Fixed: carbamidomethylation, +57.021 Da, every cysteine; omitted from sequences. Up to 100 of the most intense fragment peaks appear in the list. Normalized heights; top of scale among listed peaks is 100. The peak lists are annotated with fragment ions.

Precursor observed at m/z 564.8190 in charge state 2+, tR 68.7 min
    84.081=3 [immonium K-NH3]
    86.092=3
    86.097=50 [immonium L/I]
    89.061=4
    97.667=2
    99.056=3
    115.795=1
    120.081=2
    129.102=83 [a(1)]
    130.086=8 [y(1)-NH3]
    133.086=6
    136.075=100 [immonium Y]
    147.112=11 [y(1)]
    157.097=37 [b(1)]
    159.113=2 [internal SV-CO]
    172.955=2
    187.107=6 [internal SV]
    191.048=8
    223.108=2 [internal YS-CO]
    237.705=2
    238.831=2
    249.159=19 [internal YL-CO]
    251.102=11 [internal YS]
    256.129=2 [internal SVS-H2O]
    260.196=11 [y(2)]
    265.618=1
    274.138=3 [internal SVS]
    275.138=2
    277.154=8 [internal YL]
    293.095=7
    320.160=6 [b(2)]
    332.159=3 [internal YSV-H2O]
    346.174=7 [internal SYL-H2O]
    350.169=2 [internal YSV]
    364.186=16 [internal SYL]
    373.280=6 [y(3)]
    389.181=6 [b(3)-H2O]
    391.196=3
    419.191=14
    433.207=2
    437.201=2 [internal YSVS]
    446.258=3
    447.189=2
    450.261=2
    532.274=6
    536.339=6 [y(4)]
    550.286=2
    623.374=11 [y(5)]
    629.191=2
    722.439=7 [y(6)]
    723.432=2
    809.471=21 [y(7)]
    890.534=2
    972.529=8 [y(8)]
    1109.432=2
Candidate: [Carbamyl]-LYSVSYLLK, probability 99%
Modified residues: carbamylation on the N-terminus; Molecular formula: C54H85N11O15; Calculated monoisotopic mass: 1127.6227 Da; Precursor mass error: +0.7 ppm; Intensity explained: 84%; Neutral mass: 1127.623 Da

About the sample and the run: Sampled organism(s): Homo sapiens. Sample details: material: lung tissue; clinical group: lung squamous cell carcinoma tumor; method: label-free LC-MS/MS, Q Exactive, basic reversed-phase fractionation; fraction: bRPLC fraction 02. The protease used was trypsin. Acquired with HCD fragmentation.